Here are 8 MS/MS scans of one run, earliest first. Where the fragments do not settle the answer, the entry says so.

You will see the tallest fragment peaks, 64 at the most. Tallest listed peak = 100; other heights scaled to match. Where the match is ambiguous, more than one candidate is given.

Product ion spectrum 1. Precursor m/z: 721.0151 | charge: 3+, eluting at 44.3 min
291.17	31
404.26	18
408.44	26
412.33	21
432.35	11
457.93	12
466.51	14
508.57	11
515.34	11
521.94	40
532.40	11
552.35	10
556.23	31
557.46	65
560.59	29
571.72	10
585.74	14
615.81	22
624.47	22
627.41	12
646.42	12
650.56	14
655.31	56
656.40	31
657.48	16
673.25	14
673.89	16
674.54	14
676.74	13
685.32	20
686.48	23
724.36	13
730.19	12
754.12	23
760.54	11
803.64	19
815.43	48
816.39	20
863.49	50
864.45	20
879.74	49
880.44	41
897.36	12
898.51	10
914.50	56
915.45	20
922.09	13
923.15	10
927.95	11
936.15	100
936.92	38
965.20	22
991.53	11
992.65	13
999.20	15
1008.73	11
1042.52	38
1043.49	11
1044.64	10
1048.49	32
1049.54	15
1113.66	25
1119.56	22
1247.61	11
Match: (+26.02)-MREIVC(+57.02)VQAGQC(+57.02)GNQIGSK [likely]
Fragment ions:
291.17	31	y3
404.26	18	y4
408.44	26	b6++
412.33	21	n/a
432.35	11	y8++
457.93	12	b7++
466.51	14	n/a
508.57	11	n/a
515.34	11	y5-NH3
521.94	40	b8++
532.40	11	y5
552.35	10	n/a
556.23	31	b4
557.46	65	b9++
560.59	29	y11++
571.72	10	n/a
585.74	14	b10++
615.81	22	n/a
624.47	22	y12++
627.41	12	a5
646.42	12	y6
650.56	14	n/a
655.31	56	b5
656.40	31	b5 isotope
657.48	16	n/a
673.25	14	n/a
673.89	16	y13++
674.54	14	n/a
676.74	13	n/a
685.32	20	n/a
686.48	23	n/a
724.36	13	n/a
730.19	12	b12++
754.12	23	y14++
760.54	11	n/a
803.64	19	y15++
815.43	48	b6 or b14++
816.39	20	n/a
863.49	50	y8
864.45	20	y8 isotope
879.74	49	b15++
880.44	41	n/a
897.36	12	n/a
898.51	10	n/a
914.50	56	b7
915.45	20	b7 isotope
922.09	13	n/a
923.15	10	n/a
927.95	11	n/a
936.15	100	b16++
936.92	38	n/a
965.20	22	n/a
991.53	11	y9
992.65	13	n/a
999.20	15	b18-H2O++
1008.73	11	n/a
1042.52	38	b8
1043.49	11	b8 isotope
1044.64	10	n/a
1048.49	32	y10
1049.54	15	y10 isotope
1113.66	25	b9
1119.56	22	y11
1247.61	11	y12

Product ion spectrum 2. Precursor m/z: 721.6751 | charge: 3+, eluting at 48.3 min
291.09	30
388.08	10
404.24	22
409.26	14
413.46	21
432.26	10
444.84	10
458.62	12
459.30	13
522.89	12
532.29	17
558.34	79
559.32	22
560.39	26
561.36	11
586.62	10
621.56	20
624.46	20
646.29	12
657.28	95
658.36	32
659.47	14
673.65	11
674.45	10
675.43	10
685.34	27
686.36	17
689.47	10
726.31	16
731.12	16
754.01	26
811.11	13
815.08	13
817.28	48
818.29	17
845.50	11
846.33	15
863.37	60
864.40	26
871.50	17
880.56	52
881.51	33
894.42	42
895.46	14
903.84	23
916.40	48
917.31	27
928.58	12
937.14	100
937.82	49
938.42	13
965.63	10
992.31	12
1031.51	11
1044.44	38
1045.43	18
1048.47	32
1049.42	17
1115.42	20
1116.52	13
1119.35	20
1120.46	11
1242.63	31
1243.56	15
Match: (+27.99)-MREIVC(+57.02)VQAGQC(+57.02)GNQIGSK [likely]
Fragment ions:
291.09	30	y3
388.08	10	n/a
404.24	22	y4
409.26	14	b6++
413.46	21	n/a
432.26	10	y8++
444.84	10	n/a
458.62	12	b7++
459.30	13	n/a
522.89	12	b8++
532.29	17	y5
558.34	79	b9++
559.32	22	n/a
560.39	26	y11++
561.36	11	n/a
586.62	10	b10++
621.56	20	n/a
624.46	20	y12++
646.29	12	y6
657.28	95	b5
658.36	32	b5 isotope
659.47	14	n/a
673.65	11	y13++
674.45	10	n/a
675.43	10	n/a
685.34	27	y7-H2O
686.36	17	n/a
689.47	10	n/a
726.31	16	n/a
731.12	16	b12++
754.01	26	y14++
811.11	13	n/a
815.08	13	n/a
817.28	48	b6
818.29	17	b6 isotope
845.50	11	n/a
846.33	15	y8-NH3
863.37	60	y8
864.40	26	y8 isotope
871.50	17	b15-H2O++
880.56	52	b15++
881.51	33	n/a
894.42	42	n/a
895.46	14	n/a
903.84	23	n/a
916.40	48	b7
917.31	27	b7 isotope
928.58	12	n/a
937.14	100	b16++
937.82	49	n/a
938.42	13	n/a
965.63	10	b17++
992.31	12	n/a
1031.51	11	n/a
1044.44	38	b8
1045.43	18	b8 isotope
1048.47	32	y10
1049.42	17	y10 isotope
1115.42	20	b9
1116.52	13	b9 isotope
1119.35	20	y11
1120.46	11	y11 isotope
1242.63	31	n/a
1243.56	15	n/a

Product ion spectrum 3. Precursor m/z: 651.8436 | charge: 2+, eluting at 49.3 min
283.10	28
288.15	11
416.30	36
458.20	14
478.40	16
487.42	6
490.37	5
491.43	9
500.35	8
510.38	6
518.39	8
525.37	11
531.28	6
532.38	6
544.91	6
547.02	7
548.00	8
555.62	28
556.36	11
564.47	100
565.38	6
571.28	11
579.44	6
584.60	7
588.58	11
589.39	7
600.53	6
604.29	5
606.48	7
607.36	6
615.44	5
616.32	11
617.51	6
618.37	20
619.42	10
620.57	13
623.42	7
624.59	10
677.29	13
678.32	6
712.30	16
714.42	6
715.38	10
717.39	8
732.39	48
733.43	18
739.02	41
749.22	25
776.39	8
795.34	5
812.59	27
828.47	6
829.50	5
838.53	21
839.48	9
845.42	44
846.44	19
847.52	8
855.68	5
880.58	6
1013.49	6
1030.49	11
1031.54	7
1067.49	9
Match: (+27.99)-FPGQLNSDLRK [probable]
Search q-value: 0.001
Fragment ions:
283.10	28	n/a
288.15	11	n/a
416.30	36	y3
458.20	14	b4
478.40	16	y8-H2O++
487.42	6	y8++
490.37	5	n/a
491.43	9	n/a
500.35	8	n/a
510.38	6	n/a
518.39	8	n/a
525.37	11	n/a
531.28	6	y4
532.38	6	n/a
544.91	6	n/a
547.02	7	n/a
548.00	8	n/a
555.62	28	n/a
556.36	11	n/a
564.47	100	y10++
565.38	6	n/a
571.28	11	b5
579.44	6	n/a
584.60	7	n/a
588.58	11	n/a
589.39	7	n/a
600.53	6	n/a
604.29	5	n/a
606.48	7	n/a
607.36	6	n/a
615.44	5	n/a
616.32	11	n/a
617.51	6	n/a
618.37	20	y5
619.42	10	y5 isotope
620.57	13	n/a
623.42	7	n/a
624.59	10	n/a
677.29	13	n/a
678.32	6	n/a
712.30	16	n/a
714.42	6	y6-H2O
715.38	10	y6-NH3
717.39	8	n/a
732.39	48	y6
733.43	18	y6 isotope
739.02	41	n/a
749.22	25	n/a
776.39	8	n/a
795.34	5	n/a
812.59	27	n/a
828.47	6	y7-NH3
829.50	5	n/a
838.53	21	n/a
839.48	9	n/a
845.42	44	y7
846.44	19	y7 isotope
847.52	8	n/a
855.68	5	n/a
880.58	6	n/a
1013.49	6	y9-NH3
1030.49	11	y9
1031.54	7	y9 isotope
1067.49	9	n/a

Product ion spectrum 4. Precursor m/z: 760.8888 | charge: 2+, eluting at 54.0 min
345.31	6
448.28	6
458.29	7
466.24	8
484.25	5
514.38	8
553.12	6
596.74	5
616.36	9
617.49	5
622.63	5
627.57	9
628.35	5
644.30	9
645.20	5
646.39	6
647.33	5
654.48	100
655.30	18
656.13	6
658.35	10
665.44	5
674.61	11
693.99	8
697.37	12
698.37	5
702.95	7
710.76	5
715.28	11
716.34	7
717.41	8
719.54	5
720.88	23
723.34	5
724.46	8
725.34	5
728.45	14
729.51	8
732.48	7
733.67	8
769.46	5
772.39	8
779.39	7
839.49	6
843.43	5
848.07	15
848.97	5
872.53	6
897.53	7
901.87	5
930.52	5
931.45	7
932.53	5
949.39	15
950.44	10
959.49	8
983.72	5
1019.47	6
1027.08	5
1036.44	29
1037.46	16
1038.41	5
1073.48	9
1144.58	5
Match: FTQANS(+27.99)EVSALLGR [unlikely]; alternatively FTQANSEVS(+27.99)ALLGR [unlikely]
These differ only in where the modification sits.
Fragment ions (best match):
345.31	6	y3
448.28	6	b4
458.29	7	y4
466.24	8	n/a
484.25	5	n/a
514.38	8	n/a
553.12	6	n/a
596.74	5	n/a
616.36	9	y6
617.49	5	n/a
622.63	5	n/a
627.57	9	n/a
628.35	5	n/a
644.30	9	n/a
645.20	5	n/a
646.39	6	n/a
647.33	5	n/a
654.48	100	n/a
655.30	18	n/a
656.13	6	n/a
658.35	10	n/a
665.44	5	n/a
674.61	11	n/a
693.99	8	n/a
697.37	12	y7-H2O
698.37	5	n/a
702.95	7	n/a
710.76	5	n/a
715.28	11	y7
716.34	7	n/a
717.41	8	n/a
719.54	5	n/a
720.88	23	n/a
723.34	5	n/a
724.46	8	n/a
725.34	5	n/a
728.45	14	n/a
729.51	8	n/a
732.48	7	n/a
733.67	8	n/a
769.46	5	n/a
772.39	8	n/a
779.39	7	n/a
839.49	6	n/a
843.43	5	n/a
848.07	15	n/a
848.97	5	n/a
872.53	6	n/a
897.53	7	n/a
901.87	5	n/a
930.52	5	n/a
931.45	7	n/a
932.53	5	n/a
949.39	15	n/a
950.44	10	n/a
959.49	8	y9
983.72	5	n/a
1019.47	6	n/a
1027.08	5	n/a
1036.44	29	n/a
1037.46	16	n/a
1038.41	5	n/a
1073.48	9	y10
1144.58	5	y11

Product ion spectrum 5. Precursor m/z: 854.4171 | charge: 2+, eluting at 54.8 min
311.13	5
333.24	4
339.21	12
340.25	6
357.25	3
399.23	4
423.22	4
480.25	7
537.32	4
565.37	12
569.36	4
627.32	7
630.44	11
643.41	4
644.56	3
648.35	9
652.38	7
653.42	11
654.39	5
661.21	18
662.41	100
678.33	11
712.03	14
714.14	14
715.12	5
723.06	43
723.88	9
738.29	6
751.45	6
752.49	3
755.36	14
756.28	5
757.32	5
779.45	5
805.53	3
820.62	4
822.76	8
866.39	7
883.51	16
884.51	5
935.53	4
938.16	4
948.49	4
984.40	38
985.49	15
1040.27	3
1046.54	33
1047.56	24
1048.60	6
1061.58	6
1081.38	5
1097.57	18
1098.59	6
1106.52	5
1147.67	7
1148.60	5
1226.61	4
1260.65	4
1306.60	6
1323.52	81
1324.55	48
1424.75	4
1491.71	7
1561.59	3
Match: (+27.99)-GLSVPELTQQM(+15.99)FDAK [possible]; alternatively GLS(+27.99)VPELTQQM(+15.99)FDAK [unlikely]
These differ only in where the modification sits.
Fragment ions (best match):
311.13	5	n/a
333.24	4	y3
339.21	12	n/a
340.25	6	n/a
357.25	3	a4
399.23	4	n/a
423.22	4	n/a
480.25	7	y4
537.32	4	n/a
565.37	12	n/a
569.36	4	n/a
627.32	7	y5
630.44	11	n/a
643.41	4	n/a
644.56	3	n/a
648.35	9	n/a
652.38	7	n/a
653.42	11	y11-H2O++
654.39	5	n/a
661.21	18	n/a
662.41	100	y11++
678.33	11	n/a
712.03	14	y12++
714.14	14	n/a
715.12	5	n/a
723.06	43	n/a
723.88	9	n/a
738.29	6	y6-NH3
751.45	6	n/a
752.49	3	n/a
755.36	14	y6
756.28	5	y6 isotope
757.32	5	n/a
779.45	5	n/a
805.53	3	n/a
820.62	4	n/a
822.76	8	n/a
866.39	7	y7-NH3
883.51	16	y7
884.51	5	y7 isotope
935.53	4	b9-H2O
938.16	4	n/a
948.49	4	n/a
984.40	38	y8
985.49	15	y8 isotope
1040.27	3	n/a
1046.54	33	n/a
1047.56	24	n/a
1048.60	6	n/a
1061.58	6	n/a
1081.38	5	n/a
1097.57	18	y9
1098.59	6	y9 isotope
1106.52	5	n/a
1147.67	7	n/a
1148.60	5	n/a
1226.61	4	y10
1260.65	4	n/a
1306.60	6	y11-NH3
1323.52	81	y11
1324.55	48	y11 isotope
1424.75	4	n/a
1491.71	7	y13-H2O
1561.59	3	n/a

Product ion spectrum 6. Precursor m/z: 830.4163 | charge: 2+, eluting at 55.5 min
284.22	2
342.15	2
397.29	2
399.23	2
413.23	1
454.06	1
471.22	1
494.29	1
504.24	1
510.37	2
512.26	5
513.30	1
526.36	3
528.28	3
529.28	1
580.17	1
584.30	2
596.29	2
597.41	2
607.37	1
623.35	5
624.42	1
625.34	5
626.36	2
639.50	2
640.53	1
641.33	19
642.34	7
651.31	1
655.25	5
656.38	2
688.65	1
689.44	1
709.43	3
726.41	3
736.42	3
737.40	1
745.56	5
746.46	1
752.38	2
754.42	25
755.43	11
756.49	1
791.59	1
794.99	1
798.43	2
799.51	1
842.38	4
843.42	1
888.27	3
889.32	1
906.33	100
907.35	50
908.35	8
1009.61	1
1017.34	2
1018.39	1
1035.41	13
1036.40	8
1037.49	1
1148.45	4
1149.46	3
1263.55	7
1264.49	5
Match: AVLIDLEPGTM(+15.99)DS(+27.99)VR [likely]; alternatively AVLIDLEPGT(+27.99)M(+15.99)DSVR [unlikely]
These differ only in where the modification sits.
Fragment ions (best match):
284.22	2	n/a
342.15	2	n/a
397.29	2	b4
399.23	2	n/a
413.23	1	n/a
454.06	1	n/a
471.22	1	n/a
494.29	1	n/a
504.24	1	n/a
510.37	2	n/a
512.26	5	b5
513.30	1	b5 isotope
526.36	3	n/a
528.28	3	n/a
529.28	1	n/a
580.17	1	n/a
584.30	2	n/a
596.29	2	n/a
597.41	2	n/a
607.37	1	n/a
623.35	5	y11-H2O++
624.42	1	n/a
625.34	5	b6
626.36	2	b6 isotope
639.50	2	n/a
640.53	1	n/a
641.33	19	n/a
642.34	7	n/a
651.31	1	n/a
655.25	5	n/a
656.38	2	n/a
688.65	1	n/a
689.44	1	n/a
709.43	3	n/a
726.41	3	a7
736.42	3	b7-H2O
737.40	1	b7-H2O isotope
745.56	5	y13++
746.46	1	n/a
752.38	2	y6
754.42	25	b7
755.43	11	b7 isotope
756.49	1	n/a
791.59	1	n/a
794.99	1	n/a
798.43	2	n/a
799.51	1	n/a
842.38	4	n/a
843.42	1	n/a
888.27	3	y8-H2O
889.32	1	n/a
906.33	100	y8
907.35	50	y8 isotope
908.35	8	n/a
1009.61	1	n/a
1017.34	2	n/a
1018.39	1	n/a
1035.41	13	y9
1036.40	8	y9 isotope
1037.49	1	n/a
1148.45	4	y10
1149.46	3	n/a
1263.55	7	y11
1264.49	5	y11 isotope

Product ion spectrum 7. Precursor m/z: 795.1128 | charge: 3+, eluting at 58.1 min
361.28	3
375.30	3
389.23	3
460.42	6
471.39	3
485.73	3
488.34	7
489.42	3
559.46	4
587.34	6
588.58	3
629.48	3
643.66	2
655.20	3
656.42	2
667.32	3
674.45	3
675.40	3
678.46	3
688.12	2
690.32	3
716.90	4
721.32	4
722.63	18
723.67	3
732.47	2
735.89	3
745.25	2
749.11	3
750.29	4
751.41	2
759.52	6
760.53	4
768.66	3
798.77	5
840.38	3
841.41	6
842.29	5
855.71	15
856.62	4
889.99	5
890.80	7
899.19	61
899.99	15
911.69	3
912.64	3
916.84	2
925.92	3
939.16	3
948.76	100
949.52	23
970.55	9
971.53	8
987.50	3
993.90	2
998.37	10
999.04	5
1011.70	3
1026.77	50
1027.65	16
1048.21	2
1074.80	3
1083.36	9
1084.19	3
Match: AFIGVVSNPVNS(+27.99)TVPIAAETLKK [possible]; alternatively AFIGVVSNPVNST(+27.99)VPIAAETLKK [unlikely]; alternatively AFIGVVS(+27.99)NPVNSTVPIAAETLKK [unlikely]
These differ only in where the modification sits.
Fragment ions (best match):
361.28	3	n/a
375.30	3	n/a
389.23	3	b4
460.42	6	n/a
471.39	3	n/a
485.73	3	n/a
488.34	7	b5
489.42	3	n/a
559.46	4	n/a
587.34	6	b6
588.58	3	n/a
629.48	3	n/a
643.66	2	n/a
655.20	3	n/a
656.42	2	n/a
667.32	3	n/a
674.45	3	b7
675.40	3	n/a
678.46	3	n/a
688.12	2	n/a
690.32	3	n/a
716.90	4	n/a
721.32	4	n/a
722.63	18	y21+++
723.67	3	n/a
732.47	2	n/a
735.89	3	n/a
745.25	2	n/a
749.11	3	n/a
750.29	4	n/a
751.41	2	n/a
759.52	6	n/a
760.53	4	n/a
768.66	3	n/a
798.77	5	n/a
840.38	3	n/a
841.41	6	n/a
842.29	5	n/a
855.71	15	y16++
856.62	4	n/a
889.99	5	n/a
890.80	7	n/a
899.19	61	y17++
899.99	15	n/a
911.69	3	n/a
912.64	3	n/a
916.84	2	n/a
925.92	3	n/a
939.16	3	n/a
948.76	100	y18++
949.52	23	n/a
970.55	9	y9
971.53	8	n/a
987.50	3	n/a
993.90	2	n/a
998.37	10	y19++ or b20++
999.04	5	n/a
1011.70	3	n/a
1026.77	50	y20++
1027.65	16	n/a
1048.21	2	n/a
1074.80	3	n/a
1083.36	9	y21++
1084.19	3	n/a

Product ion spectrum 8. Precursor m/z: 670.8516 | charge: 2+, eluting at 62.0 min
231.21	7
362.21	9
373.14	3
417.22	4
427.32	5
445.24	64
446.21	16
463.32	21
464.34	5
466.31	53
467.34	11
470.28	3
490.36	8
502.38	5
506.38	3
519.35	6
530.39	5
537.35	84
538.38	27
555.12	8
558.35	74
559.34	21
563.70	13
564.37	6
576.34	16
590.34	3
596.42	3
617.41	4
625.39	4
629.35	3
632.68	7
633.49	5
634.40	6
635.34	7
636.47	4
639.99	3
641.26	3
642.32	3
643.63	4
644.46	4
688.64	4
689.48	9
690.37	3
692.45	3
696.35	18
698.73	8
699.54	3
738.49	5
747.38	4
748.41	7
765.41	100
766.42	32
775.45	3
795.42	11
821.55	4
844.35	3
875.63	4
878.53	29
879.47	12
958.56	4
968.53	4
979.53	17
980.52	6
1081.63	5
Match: (+27.99)-SVFTIIDAPGHR [probable]; alternatively S(+27.99)VFTIIDAPGHR [unlikely]
These differ only in where the modification sits.
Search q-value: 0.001 | Protein: Elongation factor 1-alpha (Ef-1-alpha) (TCDM_04654, V5DGZ5) | Residues: 85-96
Fragment ions (best match):
231.21	7	n/a
362.21	9	b3
373.14	3	n/a
417.22	4	n/a
427.32	5	n/a
445.24	64	b4-H2O
446.21	16	b4-H2O isotope
463.32	21	b4
464.34	5	b4 isotope
466.31	53	y4
467.34	11	y4 isotope
470.28	3	n/a
490.36	8	y9++
502.38	5	n/a
506.38	3	n/a
519.35	6	y5-H2O
530.39	5	n/a
537.35	84	y5
538.38	27	y5 isotope
555.12	8	n/a
558.35	74	b5-H2O
559.34	21	b5-H2O isotope
563.70	13	y10++
564.37	6	n/a
576.34	16	b5
590.34	3	n/a
596.42	3	n/a
617.41	4	n/a
625.39	4	n/a
629.35	3	n/a
632.68	7	n/a
633.49	5	n/a
634.40	6	y6-H2O
635.34	7	y6-NH3
636.47	4	n/a
639.99	3	n/a
641.26	3	n/a
642.32	3	n/a
643.63	4	n/a
644.46	4	n/a
688.64	4	n/a
689.48	9	b6
690.37	3	b6 isotope
692.45	3	n/a
696.35	18	n/a
698.73	8	n/a
699.54	3	n/a
738.49	5	n/a
747.38	4	y7-H2O
748.41	7	y7-NH3
765.41	100	y7
766.42	32	y7 isotope
775.45	3	n/a
795.42	11	n/a
821.55	4	n/a
844.35	3	n/a
875.63	4	b8
878.53	29	y8
879.47	12	y8 isotope
958.56	4	n/a
968.53	4	n/a
979.53	17	y9
980.52	6	y9 isotope
1081.63	5	n/a

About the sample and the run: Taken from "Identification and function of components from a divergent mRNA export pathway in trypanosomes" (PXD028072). The sample comes from Trypanosoma cruzi Dm28c. Sample details: strain: Dm28c; genotype: wild type. The enzyme used for digestion was trypsin. Spectrometer: LTQ Orbitrap XL ETD. Fragment m/z values are accurate only to about 0.5.